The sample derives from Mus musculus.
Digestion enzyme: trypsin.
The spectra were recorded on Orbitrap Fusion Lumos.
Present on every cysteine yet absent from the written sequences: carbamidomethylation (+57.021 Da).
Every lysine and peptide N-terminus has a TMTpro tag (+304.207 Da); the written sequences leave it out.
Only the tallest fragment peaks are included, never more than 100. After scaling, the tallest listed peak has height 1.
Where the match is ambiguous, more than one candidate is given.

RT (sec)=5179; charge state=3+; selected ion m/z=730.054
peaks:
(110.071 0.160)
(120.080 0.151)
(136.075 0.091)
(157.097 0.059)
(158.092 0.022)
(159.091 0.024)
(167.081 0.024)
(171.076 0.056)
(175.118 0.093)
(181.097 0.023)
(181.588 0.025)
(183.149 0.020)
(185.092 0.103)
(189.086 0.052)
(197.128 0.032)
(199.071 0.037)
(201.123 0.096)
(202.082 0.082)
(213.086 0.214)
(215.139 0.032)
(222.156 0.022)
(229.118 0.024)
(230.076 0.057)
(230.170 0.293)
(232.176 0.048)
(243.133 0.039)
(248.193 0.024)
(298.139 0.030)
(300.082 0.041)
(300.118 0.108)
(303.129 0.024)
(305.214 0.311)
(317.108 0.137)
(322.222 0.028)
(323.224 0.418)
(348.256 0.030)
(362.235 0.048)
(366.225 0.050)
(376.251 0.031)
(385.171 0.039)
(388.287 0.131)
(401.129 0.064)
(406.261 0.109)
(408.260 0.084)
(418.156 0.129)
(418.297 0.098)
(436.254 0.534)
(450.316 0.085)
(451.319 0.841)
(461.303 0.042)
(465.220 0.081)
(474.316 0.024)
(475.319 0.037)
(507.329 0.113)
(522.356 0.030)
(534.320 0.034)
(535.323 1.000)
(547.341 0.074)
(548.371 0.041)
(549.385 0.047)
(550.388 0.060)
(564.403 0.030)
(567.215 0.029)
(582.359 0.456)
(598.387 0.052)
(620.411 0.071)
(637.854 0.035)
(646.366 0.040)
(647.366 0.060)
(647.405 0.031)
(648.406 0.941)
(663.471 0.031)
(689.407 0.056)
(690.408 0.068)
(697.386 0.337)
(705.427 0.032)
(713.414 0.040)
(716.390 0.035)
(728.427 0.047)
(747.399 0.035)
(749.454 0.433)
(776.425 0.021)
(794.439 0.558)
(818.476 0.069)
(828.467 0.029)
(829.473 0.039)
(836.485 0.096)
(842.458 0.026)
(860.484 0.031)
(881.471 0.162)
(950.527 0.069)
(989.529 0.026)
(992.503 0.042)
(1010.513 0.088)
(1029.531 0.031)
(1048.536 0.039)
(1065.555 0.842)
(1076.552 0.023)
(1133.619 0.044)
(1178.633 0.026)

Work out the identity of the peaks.
ion	m/z
y1 +K	451.319
y2 +M	582.359
y3 +D	697.386
y4 +P	794.439
y5 +S	881.471
y6 +E	1010.513
b1 +M	436.254
b2 +V	535.323
b3 +I	648.406
b4 +T	749.454
b5 +S	836.485
b6 +N	950.527
b7 +D	1065.555
b8 +I	1178.633
y4-18	776.425
y6-18	992.503
b5-18	818.476
b7-17	1048.536
a1	408.260
a2	507.329
a3	620.411
internal SP-28	157.097
internal SP-18	167.081
internal TS-18	171.076
internal SP	185.092
internal TS	189.086
internal IT-18	197.128
internal DI-28	201.123
internal SN	202.082
internal PD	213.086
internal IT	215.139
internal DI	229.118
internal ND	230.076
internal IE	243.133
internal SPD	300.118
internal TSN	303.129
internal SND	317.108
internal TSND	418.156
cleaved tag	305.214

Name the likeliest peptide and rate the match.
MVITSNDIESPDMK
Chance of being right: 99%
Close rivals: nothing close

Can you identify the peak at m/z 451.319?
m/z 451.319 represents y1, namely the last residue (K), charge 1+.